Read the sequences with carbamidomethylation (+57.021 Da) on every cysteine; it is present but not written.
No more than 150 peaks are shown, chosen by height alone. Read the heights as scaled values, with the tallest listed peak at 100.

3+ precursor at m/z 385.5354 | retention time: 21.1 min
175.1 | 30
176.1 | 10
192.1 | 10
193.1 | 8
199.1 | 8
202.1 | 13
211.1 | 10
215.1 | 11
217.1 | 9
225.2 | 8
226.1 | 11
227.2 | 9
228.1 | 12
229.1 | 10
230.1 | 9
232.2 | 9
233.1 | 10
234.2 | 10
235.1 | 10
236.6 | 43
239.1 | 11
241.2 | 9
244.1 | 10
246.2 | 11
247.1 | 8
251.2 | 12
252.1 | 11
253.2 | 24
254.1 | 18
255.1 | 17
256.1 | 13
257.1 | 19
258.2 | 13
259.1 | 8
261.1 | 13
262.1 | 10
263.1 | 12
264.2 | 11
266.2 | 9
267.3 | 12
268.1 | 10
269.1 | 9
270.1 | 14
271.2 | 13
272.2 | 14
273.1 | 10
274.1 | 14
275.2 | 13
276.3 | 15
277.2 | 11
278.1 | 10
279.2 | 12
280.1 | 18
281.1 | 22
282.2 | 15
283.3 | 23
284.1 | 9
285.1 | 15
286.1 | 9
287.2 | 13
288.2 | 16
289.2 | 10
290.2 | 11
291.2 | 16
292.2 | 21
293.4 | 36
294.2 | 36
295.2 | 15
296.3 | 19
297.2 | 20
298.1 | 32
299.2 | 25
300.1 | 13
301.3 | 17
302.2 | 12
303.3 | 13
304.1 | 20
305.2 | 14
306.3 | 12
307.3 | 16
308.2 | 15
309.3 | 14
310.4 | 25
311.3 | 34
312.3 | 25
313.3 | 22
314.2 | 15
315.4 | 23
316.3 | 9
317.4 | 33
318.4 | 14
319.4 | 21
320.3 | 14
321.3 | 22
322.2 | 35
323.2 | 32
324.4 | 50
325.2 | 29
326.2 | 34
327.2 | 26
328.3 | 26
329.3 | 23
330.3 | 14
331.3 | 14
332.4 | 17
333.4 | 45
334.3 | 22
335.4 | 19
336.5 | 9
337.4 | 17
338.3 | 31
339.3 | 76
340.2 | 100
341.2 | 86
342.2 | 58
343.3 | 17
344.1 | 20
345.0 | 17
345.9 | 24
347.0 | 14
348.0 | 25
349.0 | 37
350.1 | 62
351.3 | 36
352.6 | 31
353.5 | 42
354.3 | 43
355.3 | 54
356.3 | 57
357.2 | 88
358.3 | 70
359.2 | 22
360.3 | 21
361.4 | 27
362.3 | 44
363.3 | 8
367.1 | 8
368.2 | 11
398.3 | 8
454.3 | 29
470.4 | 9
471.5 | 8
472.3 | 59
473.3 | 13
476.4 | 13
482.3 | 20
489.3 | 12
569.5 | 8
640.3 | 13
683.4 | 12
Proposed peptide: SVHGTSNPTVR
Match confidence: probable, 95%
Mods: none
Chemical formula: C47H79N17O17
Theoretical neutral mass: 1153.5840 Da
Error: +0.3 ppm
Protein's organism: Trypanosoma cruzi
Residues whose order the peaks leave open: S1-N7, P8-T9
Peak annotations: 175.1 [y1], 274.1 [y2], 472.3 [y4], 473.3 [y4 13C], 683.4 [b7]

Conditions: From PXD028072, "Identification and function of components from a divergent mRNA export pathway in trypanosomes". The sample was sourced from Trypanosoma cruzi Dm28c. Conditions of this sample: strain: Dm28c; treatment: pull-down bait TcSub2. Enzyme used for proteolysis: trypsin. Source instrument: LTQ Orbitrap XL ETD. Low-resolution MS/MS; allow 0.5 m/z on fragment masses.